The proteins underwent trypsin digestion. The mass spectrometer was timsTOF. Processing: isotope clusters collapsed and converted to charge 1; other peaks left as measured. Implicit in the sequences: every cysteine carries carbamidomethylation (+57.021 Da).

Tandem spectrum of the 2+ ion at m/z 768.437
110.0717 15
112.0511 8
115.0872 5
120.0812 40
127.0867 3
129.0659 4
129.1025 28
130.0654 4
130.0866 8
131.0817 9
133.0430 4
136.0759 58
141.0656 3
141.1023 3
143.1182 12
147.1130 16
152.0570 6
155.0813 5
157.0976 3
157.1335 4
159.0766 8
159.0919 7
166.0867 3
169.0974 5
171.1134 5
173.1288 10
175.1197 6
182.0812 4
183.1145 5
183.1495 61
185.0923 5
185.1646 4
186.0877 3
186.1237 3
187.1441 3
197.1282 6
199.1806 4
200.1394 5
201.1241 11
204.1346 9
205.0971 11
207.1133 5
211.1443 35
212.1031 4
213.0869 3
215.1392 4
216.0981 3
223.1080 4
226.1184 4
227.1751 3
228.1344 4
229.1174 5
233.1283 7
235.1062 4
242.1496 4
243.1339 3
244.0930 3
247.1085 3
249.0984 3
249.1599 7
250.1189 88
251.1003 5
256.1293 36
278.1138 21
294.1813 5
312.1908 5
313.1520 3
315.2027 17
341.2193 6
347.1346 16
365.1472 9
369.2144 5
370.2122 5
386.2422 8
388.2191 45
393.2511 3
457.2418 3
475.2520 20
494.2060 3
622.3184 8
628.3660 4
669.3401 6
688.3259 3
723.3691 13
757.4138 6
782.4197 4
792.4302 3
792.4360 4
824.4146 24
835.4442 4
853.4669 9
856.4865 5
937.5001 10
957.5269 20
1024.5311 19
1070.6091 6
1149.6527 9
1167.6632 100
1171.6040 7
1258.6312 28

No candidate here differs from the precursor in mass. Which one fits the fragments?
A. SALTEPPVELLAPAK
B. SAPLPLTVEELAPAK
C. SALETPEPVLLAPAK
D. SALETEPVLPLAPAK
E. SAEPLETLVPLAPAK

The answer is B. Ion matches (b and y): 4 for A, 12 for B, 4 for C, 4 for D and 4 for E.

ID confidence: 0.99
Marked peaks:
129.1025,y1-H2O
130.0866,y1-NH3
131.0817,a2
141.0656,b2-H2O
147.1130,y1
159.0766,b2
200.1394,y2-H2O
201.1241,y2-NH3
228.1344,a3
256.1293,b3
294.1813,int PLT-H2O
312.1908,int PLT
315.2027,y3
341.2193,a4
369.2144,b4
386.2422,y4
628.3660,y6
757.4138,y7
856.4865,y8
957.5269,y9
1070.6091,y10
1149.6527,y11-H2O
1167.6632,y11